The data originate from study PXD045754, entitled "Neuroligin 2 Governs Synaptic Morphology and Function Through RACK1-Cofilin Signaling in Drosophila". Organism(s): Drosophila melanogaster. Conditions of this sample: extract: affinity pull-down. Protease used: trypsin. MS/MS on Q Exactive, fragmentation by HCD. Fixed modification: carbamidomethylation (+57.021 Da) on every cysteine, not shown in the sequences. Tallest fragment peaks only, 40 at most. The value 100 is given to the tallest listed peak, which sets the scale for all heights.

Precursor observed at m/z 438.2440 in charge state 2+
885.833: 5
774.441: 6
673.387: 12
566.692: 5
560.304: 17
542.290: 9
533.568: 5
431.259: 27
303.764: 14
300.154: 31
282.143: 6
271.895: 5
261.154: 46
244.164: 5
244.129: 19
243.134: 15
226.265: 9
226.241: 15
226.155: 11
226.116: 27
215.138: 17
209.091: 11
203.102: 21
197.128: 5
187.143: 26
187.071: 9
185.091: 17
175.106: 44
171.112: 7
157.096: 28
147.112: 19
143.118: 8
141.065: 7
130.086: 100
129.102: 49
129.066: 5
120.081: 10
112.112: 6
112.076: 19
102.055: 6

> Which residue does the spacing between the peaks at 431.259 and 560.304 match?
The peaks are 129.045 apart, matching glutamate (E) with residue mass 129.043.

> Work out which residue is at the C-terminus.
K, lysine.

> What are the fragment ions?
147.112 is y_1 +K, 261.154 is y_2 +N, 431.259 is y_4 +GL, 560.304 is y_5 +E, 673.387 is y_6 +I, 774.441 is y_7 +T, 203.102 is b_2 +TT, 129.102 is y_1-H2O, 130.086 is y_1-NH3, 244.129 is y_2-NH3, 542.290 is y_5-H2O, 185.091 is b_2-H2O, 175.106 is a_2, 143.118 is int. GL-CO, 171.112 is int. GL, 187.071 is int. EG, 187.143 is int. TI-CO, 197.128 is int. TI-H2O, 215.138 is int. TI, 243.134 is int. IE, 282.143 is int. IEG-H2O, 300.154 is int. IEG, 102.055 is Imm-E

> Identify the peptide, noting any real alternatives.
TTIEGLNK (0.99)

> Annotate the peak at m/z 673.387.
At m/z 673.387: y_6, corresponding to the last 6 residues (IEGLNK), charge 1+.

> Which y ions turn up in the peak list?
y1, y2, y4, y5, y6 and y7.

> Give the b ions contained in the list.
b2.

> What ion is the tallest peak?
Identity of m/z 130.086: y_1-NH3 - the last residue (K), charge 1+ after loss of ammonia.